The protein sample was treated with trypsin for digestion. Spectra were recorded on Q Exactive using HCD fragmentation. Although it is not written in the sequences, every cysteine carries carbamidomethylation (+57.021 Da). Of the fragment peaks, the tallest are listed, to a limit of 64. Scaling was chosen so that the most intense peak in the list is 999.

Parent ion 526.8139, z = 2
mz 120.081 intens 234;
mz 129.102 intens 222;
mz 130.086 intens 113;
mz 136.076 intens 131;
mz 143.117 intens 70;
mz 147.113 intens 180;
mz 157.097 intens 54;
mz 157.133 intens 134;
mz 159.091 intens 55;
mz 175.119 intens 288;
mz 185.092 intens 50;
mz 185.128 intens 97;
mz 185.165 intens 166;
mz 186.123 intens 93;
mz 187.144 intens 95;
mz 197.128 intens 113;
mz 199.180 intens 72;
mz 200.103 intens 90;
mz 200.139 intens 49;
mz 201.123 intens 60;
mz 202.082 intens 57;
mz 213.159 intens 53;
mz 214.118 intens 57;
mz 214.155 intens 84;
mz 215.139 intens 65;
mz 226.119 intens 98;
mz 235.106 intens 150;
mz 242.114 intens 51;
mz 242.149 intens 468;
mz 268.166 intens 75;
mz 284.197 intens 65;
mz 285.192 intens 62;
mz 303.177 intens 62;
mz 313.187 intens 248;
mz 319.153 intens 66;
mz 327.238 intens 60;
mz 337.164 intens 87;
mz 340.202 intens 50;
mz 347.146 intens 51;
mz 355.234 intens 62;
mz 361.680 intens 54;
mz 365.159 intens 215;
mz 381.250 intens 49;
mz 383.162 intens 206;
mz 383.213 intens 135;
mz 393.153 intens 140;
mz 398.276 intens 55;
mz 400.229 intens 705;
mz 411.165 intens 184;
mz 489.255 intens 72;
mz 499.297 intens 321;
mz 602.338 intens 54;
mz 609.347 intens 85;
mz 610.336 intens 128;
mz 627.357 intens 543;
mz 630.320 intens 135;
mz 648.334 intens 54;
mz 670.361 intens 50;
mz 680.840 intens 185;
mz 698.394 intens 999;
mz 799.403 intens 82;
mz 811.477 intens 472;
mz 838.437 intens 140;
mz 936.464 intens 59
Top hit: AGILAQVPAGR
P(correct): 99%
Lower-ranked matches: none in contention
Explained intensity: 54%
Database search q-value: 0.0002
Residues whose order the peaks leave open: A1-I3, A9-G10
Matched peaks:
- internal LA-CO, 157.133
- y1, 175.119
- internal LA, 185.128
- internal VP, 197.128
- internal AQ, 200.103
- a3, 214.155
- internal PAG, 226.119
- b3, 242.149
- internal VPA, 268.166
- internal GIL, 284.197
- y3, 303.177
- internal LAQ, 313.187
- a4, 327.238
- b4, 355.234
- y4, 400.229
- y5, 499.297
- y6-NH3, 610.336
- y6, 627.357
- y7, 698.394
- y8, 811.477